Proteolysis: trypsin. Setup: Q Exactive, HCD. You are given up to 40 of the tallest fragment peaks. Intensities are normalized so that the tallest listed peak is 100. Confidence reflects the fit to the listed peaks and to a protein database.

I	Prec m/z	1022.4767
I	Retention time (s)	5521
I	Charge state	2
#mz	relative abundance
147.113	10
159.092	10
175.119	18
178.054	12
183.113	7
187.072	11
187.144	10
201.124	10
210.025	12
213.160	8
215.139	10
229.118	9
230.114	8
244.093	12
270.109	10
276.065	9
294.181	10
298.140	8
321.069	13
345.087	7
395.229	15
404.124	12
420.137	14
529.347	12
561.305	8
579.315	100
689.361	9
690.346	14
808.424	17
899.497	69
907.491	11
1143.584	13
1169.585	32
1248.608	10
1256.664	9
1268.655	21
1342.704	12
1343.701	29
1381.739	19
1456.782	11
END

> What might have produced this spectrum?
GADC[+57.0215]C[+57.0215]VLVFDVTQPSTFK
Match probability: 90%

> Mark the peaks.
y_5 (579.315), y_10 (1169.585), y_11 (1268.655), y_12 (1381.739), y_7 (808.424), y_3 (395.229), int. C[+57.0215]C[+57.0215]V (420.137), y_6-NH3 (690.346), int. C[+57.0215]C[+57.0215] (321.069), b_3 (244.093), b_4 (404.124), y_8 (907.491), int. AD (187.072), y_1 (147.113), y_2 (294.181), int. VT (201.124), int. DC[+57.0215] (276.065), y_6-H2O (689.361), int. TQ (230.114), y_5-H2O (561.305), int. VL (213.160), int. VT-H2O (183.113)

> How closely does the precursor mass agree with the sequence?
theoretical_mz=1022.4794; error=-2.6 ppm.

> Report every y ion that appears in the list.
y1, y2, y3, y5, y7, y8, y10, y11 and y12.

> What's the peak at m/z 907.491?
Assignment for m/z 907.491: y_8, i.e. the last 8 residues (VTQPSTFK), charge 1+.

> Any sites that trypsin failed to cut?
No, none.